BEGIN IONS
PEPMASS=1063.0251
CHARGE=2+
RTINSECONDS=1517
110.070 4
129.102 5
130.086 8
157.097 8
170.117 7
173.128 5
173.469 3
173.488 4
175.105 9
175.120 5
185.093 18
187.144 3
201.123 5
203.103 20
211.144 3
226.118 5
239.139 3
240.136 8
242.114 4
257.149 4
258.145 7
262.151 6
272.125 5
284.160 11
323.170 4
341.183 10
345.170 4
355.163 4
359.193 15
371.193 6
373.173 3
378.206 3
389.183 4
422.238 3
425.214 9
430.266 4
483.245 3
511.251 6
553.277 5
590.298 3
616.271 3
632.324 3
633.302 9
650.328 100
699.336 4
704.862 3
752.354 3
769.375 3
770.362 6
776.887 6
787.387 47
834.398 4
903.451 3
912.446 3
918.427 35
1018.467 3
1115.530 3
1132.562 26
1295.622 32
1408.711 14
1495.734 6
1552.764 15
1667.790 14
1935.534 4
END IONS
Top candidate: TTVGVDGSLYK[+86.0368]MHPQYSR
Estimated probability: 0.90
Chemical formula: C93H145N25O30S
Precursor mass error: +2.2 ppm
Bond coverage: 16 of 17
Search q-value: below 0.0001
Residues whose order the peaks leave open: none
Labelled peaks:
110.070 H immonium
129.102 int(VG-CO)
157.097 int(VG)
173.128 int(TV-CO)
175.105 a2
175.120 y1
185.093 b2-H2O
201.123 int(TV)
203.103 b2
226.118 int(PQ)
240.136 int(TVG-H2O)
258.145 int(TVG)
262.151 y2
272.125 int(GVD)
284.160 b3-H2O
341.183 b4-H2O
359.193 b4
371.193 int(VGVD)
373.173 int(DGSL)
378.206 int(YK[+86.0368])
389.183 int(PQY)
425.214 y3
553.277 y4
632.324 y5-H2O
633.302 y5-NH3
650.328 y5
699.336 b8-H2O
704.862 y10(2+)
769.375 y6-H2O
770.362 y6-NH3
776.887 y12(2+)
787.387 y6
834.398 y13(2+)
912.446 y15(2+)
918.427 y7
1115.530 y8-NH3
1132.562 y8
1295.622 y9
1408.711 y10
1495.734 y11
1552.764 y12
1667.790 y13

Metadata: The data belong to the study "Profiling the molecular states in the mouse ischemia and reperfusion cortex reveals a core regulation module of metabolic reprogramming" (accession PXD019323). Species of origin: Mus musculus. Proteolytic enzyme: trypsin. MS/MS on Q Exactive Plus, fragmentation by HCD.